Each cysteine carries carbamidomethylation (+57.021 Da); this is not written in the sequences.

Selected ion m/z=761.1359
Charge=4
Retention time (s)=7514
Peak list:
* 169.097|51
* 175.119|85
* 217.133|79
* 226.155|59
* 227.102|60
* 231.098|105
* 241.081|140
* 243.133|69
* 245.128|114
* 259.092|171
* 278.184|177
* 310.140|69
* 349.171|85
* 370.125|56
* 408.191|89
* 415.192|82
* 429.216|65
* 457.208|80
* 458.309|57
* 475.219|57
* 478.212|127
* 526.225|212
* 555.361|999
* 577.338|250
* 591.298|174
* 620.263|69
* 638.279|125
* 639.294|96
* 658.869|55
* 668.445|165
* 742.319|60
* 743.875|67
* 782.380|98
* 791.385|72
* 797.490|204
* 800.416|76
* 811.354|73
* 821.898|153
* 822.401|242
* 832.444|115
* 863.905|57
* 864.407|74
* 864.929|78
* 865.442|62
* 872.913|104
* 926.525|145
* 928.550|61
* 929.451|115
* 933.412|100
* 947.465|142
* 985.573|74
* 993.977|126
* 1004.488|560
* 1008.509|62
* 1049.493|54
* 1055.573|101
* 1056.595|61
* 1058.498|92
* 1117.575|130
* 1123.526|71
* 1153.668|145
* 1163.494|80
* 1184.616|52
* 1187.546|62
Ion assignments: 169.10 int(PA) | 175.12 y1 | 226.16 int(PK) | 227.10 int(EP) | 231.10 a2 | 241.08 b2-H2O | 243.13 int(LE) | 259.09 b2 | 278.18 y5++ | 458.31 y4 | 555.36 y5 | 668.45 y6 | 742.32 b6 | 782.38 b14-H2O++ | 791.39 b14++ | 797.49 y7 | 863.91 b15-H2O++ | 864.41 b15-NH3++ | 872.91 b15++ | 926.53 y8 | 929.45 b16++ | 993.98 b17++ | 1049.49 b18-H2O++ | 1055.57 y9 | 1058.50 b18++ | 1184.62 y10 | 1187.55 b20++
Top hit: EEPKEEPKPLSDTTYLEEEEIPAVIR (prob. 0.90)
Modified residues: none
Calculated monoisotopic mass: 3040.5128 Da
Intensity explained: 46%
Measured neutral mass: 3040.514 Da

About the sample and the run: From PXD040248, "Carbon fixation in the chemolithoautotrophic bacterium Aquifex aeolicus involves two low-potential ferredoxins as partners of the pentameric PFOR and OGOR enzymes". Origin (species): Aquifex aeolicus. The sample: strain: VF5; material: cells; medium: SME mineral medium with thiosulfate under H2/CO2; time: late exponential phase; extract: total protein extract (5% SDS), S-Trap digestion. Protease: trypsin. Spectra from Q Exactive, fragmentation method HCD.